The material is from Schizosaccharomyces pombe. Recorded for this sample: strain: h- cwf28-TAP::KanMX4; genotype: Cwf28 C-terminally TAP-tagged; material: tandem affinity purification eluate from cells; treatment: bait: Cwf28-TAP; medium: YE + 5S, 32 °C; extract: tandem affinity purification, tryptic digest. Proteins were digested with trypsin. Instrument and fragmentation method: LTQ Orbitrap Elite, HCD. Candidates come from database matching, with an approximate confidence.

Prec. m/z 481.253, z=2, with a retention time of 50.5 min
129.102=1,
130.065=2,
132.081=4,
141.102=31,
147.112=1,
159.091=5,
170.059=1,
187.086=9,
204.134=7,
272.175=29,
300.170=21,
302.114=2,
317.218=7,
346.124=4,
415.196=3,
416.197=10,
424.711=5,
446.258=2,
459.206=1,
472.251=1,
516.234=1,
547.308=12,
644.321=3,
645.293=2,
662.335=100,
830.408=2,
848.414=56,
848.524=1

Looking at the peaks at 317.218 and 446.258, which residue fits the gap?
The residue mass of glutamate (E) is 129.043, which matches the gap of 129.040.

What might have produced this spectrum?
{"LWDTELGK": 0.99}

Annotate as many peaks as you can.
y6: 662.335
y7: 848.414
a2: 272.175
b2: 300.170
y5: 547.308
y7-17^2+: 416.197
y2: 204.134
y3: 317.218
y7^2+: 424.711
immonium W: 159.091
int(DTE): 346.124
y6-18: 644.321
b3: 415.196
y4: 446.258
b5: 645.293
y7-18: 830.408
int(WD): 302.114
y1: 147.112
int(DTEL): 459.206
precursor-18^2+: 472.251
y1-18: 129.102